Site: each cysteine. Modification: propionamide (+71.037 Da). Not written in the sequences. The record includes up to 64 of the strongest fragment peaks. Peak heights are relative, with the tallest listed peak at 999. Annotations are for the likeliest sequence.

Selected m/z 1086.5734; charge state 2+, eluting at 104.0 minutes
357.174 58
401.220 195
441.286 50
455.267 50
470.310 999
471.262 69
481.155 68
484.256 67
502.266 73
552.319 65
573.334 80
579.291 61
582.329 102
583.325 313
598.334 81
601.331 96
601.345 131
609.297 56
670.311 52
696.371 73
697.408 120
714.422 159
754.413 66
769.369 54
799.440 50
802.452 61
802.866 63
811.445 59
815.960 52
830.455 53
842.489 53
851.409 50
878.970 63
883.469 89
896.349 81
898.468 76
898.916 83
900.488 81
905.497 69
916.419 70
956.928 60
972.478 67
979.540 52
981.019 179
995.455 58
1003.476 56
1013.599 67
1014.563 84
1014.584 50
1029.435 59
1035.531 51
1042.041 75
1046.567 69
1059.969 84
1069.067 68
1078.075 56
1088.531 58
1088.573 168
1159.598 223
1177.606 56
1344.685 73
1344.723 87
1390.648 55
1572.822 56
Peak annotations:
401.22	b3
470.31	y4
484.26	b4-H2O
502.27	b4
583.33	b5-H2O
601.33	b5
714.42	b6
811.45	b7-H2O
900.49	b8
1078.08	precursor-NH3++
1159.60	y9
Top candidate: TLWTVLDAIDQM(+15.99)WLPVVR (90%)
PTMs: oxidation on M12 | Share of listed intensity explained: 38% | Bond coverage: 7 of 17 | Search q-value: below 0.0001 | Precursor neutral mass: 2171.132 Da | Order taken from the database: T1-W3, D7-A8, D10-L14, P15-R18

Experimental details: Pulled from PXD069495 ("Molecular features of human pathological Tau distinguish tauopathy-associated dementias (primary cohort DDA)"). Species sampled: Homo sapiens. Recorded for this sample: material: cerebral cortex; clinical group: Alzheimer disease; extract: sarkosyl-insoluble fraction. The peptides come from proteins digested with trypsin. Instrument: timsTOF Pro.